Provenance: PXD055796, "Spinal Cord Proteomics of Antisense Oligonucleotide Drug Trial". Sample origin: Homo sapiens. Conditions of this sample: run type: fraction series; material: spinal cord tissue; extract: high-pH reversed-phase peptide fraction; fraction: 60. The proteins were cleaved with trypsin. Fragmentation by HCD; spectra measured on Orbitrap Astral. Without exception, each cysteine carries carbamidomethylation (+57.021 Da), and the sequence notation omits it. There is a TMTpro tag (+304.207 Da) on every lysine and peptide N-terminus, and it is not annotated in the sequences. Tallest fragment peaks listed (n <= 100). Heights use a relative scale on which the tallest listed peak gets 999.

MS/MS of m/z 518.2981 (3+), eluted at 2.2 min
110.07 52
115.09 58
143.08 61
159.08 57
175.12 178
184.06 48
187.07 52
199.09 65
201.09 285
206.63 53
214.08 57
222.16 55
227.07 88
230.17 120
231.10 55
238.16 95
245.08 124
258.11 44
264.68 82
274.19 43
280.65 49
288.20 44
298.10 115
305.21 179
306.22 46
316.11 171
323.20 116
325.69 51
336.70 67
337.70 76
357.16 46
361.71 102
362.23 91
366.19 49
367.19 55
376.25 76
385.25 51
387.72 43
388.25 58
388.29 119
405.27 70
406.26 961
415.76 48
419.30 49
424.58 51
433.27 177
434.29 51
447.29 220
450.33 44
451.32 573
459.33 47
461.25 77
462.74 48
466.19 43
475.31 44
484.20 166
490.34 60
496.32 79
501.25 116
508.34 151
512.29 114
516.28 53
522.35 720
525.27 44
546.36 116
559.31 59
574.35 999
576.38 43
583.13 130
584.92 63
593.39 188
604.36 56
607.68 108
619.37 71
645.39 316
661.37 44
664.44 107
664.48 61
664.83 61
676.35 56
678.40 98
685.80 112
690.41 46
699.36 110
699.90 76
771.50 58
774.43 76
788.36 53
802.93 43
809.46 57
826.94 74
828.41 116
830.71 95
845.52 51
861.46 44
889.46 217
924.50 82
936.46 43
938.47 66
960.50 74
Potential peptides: {"TPAAEDAAAK": "very high"}
Theoretical neutral mass: 1551.8754 Da; Source protein: Neuromodulin (GAP43, P17677); Position in protein: 181-190; Taxon: Homo sapiens; Precursor neutral mass: 1551.872 Da; Specificity: one end was not made by the enzyme; Order not shown by the fragments: P2-A3
Ions assigned:
m/z 115.09: int(AA-CO)
m/z 143.08: int(AA)
m/z 159.08: int(DA-CO)
m/z 187.07: int(DA)
m/z 201.09: int(AE)
m/z 227.07: int(ED-H2O)
m/z 245.08: int(ED)
m/z 258.11: int(DAA)
m/z 298.10: int(AED-H2O)
m/z 305.21: intact tag
m/z 316.11: int(AED)
m/z 406.26: b1
m/z 434.29: y1-NH3
m/z 451.32: y1
m/z 475.31: a2
m/z 484.20: int(PAAED)
m/z 512.29: precursor-H2O^3+
m/z 522.35: y2
m/z 546.36: a3
m/z 574.35: b3
m/z 593.39: y3
m/z 645.39: b4
m/z 664.44: y4
m/z 774.43: b5
m/z 861.46: a6
m/z 889.46: b6
m/z 960.50: b7